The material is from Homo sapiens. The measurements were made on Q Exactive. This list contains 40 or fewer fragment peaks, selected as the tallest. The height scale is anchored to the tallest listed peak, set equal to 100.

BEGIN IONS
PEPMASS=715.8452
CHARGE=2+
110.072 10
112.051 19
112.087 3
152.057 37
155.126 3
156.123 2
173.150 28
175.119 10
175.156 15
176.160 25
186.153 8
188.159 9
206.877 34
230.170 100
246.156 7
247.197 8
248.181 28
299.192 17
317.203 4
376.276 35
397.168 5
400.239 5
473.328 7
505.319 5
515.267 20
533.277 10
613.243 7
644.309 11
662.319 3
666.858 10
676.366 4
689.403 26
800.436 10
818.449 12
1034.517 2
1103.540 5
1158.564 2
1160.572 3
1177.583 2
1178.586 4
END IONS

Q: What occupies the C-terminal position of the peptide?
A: Lysine [K].

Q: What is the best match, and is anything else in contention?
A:
1. [TMT6plex]-S[Phospho]TDEPSEK[TMT6plex] [98%]

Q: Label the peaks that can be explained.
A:
230.17	tag ion
376.28	y1
689.40	y4
515.27	b3-H3PO4
818.45	y5
644.31	b4-H3PO4
666.86	prec-H3PO4^2
800.44	y5-H2O
613.24	b3
505.32	y2
397.17	b1
400.24	b2-H3PO4
1034.52	y7

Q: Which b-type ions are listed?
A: b1 and b3.

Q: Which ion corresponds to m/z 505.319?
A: The ion observed at m/z 505.319 is y2. It represents the last 2 residues (EK), charge 1+.

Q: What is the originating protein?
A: Fructose-1,6-bisphosphatase 1 (FBP1, P09467), residues 144 to 151.

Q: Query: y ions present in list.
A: y1, y2, y4, y5 and y7.